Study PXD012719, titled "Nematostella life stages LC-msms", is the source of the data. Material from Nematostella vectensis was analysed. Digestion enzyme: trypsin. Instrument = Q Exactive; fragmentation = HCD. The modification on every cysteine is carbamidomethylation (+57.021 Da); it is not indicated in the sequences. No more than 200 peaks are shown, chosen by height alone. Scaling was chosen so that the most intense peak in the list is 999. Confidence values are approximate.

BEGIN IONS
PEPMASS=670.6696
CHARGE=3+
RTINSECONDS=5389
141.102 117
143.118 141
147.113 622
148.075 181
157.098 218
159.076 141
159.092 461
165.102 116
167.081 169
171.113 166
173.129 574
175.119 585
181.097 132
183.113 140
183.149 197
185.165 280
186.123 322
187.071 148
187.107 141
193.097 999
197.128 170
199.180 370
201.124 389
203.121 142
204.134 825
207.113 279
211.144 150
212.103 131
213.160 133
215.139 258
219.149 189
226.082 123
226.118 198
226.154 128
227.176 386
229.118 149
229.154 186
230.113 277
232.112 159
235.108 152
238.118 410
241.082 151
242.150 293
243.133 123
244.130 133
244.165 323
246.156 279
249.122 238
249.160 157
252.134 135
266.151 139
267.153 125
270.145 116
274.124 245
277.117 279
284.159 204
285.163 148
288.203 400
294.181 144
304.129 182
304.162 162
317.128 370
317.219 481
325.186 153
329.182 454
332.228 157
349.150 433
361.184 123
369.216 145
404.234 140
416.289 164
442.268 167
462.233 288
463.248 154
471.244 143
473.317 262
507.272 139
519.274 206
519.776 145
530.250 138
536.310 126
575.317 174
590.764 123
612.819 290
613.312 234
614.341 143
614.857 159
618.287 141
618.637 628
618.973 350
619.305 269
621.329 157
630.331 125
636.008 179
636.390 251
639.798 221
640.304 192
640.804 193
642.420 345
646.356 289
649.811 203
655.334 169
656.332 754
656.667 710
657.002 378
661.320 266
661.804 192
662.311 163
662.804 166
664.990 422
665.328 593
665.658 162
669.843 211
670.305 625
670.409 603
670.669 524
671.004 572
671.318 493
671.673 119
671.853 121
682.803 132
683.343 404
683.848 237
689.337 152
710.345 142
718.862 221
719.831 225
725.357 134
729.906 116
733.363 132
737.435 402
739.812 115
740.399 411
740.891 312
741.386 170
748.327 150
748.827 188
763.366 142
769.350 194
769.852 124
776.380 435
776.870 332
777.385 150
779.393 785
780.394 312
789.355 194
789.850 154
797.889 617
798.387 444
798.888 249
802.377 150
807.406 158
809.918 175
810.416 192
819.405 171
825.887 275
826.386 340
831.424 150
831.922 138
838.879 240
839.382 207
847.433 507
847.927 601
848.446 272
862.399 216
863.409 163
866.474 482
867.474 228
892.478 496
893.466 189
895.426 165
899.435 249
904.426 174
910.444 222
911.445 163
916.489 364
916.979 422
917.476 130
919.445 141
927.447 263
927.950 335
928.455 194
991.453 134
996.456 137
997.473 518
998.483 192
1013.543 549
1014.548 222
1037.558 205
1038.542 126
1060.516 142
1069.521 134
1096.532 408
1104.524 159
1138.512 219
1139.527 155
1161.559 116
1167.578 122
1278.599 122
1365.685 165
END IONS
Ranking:
1) (+43.01)-LCVDHDNVRPDMVVLGK - probable, 90%
PTMs: carbamylation on the N-terminus; Mass error: +2.3 ppm; Matched intensity: 23%; Cleavages seen: 11 of 16; Source protein: Ornithine aminotransferase (NEMVEDRAFT_v1g159041, A7RIC3); Taxon: Nematostella vectensis; Precursor neutral mass: 2008.987 Da
Assignments:
147.113 → y1
204.134 → y2
317.219 → y3
416.289 → y4
614.341 → y11^2
740.399 → y13^2
797.889 → y14^2
847.433 → y15^2
927.447 → y16^2
618.637 → y16^3
157.098 → b1
317.128 → b2
682.803 → b11^2
748.327 → b12^2
186.123 → y2-H2O
187.107 → y2-NH3
739.812 → b12-NH3^2
789.355 → b13-NH3^2
838.879 → b14-NH3^2
895.426 → b15-NH3^2
664.990 → prec-NH3^3
670.669 → prec^3
618.973 → y16^3 13C
619.305 → y16^3 13C2
665.328 → prec-NH3^3 13C
665.658 → prec-NH3^3 13C2
671.004 → prec^3 13C
748.827 → b12^2 13C
789.850 → b13-NH3^2 13C
798.387 → y14^2 13C
798.888 → y14^2 13C2
839.382 → b14-NH3^2 13C
847.927 → y15^2 13C
927.950 → y16^2 13C
928.455 → y16^2 13C2